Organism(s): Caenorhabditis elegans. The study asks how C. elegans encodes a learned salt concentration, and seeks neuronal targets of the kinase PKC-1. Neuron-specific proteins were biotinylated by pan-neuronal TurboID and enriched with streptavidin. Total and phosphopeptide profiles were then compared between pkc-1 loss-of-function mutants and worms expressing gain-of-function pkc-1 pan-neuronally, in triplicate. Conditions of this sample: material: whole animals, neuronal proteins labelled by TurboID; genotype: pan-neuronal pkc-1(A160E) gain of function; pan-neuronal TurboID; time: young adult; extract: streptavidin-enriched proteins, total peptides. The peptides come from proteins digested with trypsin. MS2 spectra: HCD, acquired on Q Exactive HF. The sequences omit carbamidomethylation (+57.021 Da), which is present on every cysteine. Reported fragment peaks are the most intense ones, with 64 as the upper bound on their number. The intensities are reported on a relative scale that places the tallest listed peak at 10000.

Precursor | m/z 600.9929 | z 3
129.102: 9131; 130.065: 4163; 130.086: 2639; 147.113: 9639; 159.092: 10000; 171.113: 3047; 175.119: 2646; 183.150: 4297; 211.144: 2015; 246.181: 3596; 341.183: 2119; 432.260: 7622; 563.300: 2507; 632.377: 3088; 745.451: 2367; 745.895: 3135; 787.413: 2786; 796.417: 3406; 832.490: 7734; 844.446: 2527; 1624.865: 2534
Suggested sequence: LPTGDKNGWSLTVWVK 99%
PTMs: none | Calculated monoisotopic mass: 1799.9570 Da | Precursor error: -0.1 ppm | Cleavages seen: 7 of 15 | From protein: DUF4440 domain-containing protein (CELE_R102.2, Q21888) | Taxon: Caenorhabditis elegans | Neutral mass: 1799.957 Da
Peak assignments: 147.113 y1; 246.181 y2; 432.260 y3; 632.377 y5; 832.490 y7; 844.446 y15^2; 563.300 y15^3; 211.144 b2; 129.102 y1-18; 130.086 y1-17; 183.150 a2; 159.092 imm W